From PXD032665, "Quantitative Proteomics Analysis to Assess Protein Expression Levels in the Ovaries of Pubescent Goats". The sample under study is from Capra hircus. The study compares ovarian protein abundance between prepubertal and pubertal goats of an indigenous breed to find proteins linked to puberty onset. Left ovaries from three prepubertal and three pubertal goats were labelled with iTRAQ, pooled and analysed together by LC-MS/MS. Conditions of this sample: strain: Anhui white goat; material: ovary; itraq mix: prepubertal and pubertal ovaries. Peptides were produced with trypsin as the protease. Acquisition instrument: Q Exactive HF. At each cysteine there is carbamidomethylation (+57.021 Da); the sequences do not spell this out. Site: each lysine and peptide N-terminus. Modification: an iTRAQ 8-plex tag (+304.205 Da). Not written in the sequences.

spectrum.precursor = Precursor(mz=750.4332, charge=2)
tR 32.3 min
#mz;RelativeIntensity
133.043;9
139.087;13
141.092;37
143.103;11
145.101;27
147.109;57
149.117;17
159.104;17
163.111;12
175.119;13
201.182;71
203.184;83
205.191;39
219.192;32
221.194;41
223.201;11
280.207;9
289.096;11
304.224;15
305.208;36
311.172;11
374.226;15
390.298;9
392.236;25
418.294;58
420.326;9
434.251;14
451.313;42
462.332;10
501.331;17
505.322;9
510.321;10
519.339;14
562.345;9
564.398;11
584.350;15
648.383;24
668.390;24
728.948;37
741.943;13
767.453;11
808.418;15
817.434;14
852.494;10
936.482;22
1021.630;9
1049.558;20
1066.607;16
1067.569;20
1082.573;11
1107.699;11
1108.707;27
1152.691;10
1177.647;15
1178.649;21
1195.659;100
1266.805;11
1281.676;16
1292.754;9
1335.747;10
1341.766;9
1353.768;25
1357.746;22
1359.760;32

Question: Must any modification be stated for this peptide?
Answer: Modifications to report: none.

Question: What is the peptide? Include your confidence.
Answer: LTECQLK - 98%

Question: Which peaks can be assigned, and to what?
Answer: y1+ at 451.313, y2+ at 564.398, y4+ at 852.494, y6+ at 1082.573, b1+ at 418.294, b2+ at 519.339, b3+ at 648.383, b4+ at 808.418, b5+ at 936.482, b6+ at 1049.558, b2-H2O+ at 501.331, a1+ at 390.298, immonium C(cam) at 133.043, intact tag at 305.208

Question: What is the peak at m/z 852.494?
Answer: The identity of the m/z 852.494 peak is y4+: the last 4 residues (CQLK), charge 1+.

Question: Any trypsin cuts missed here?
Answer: No site was missed.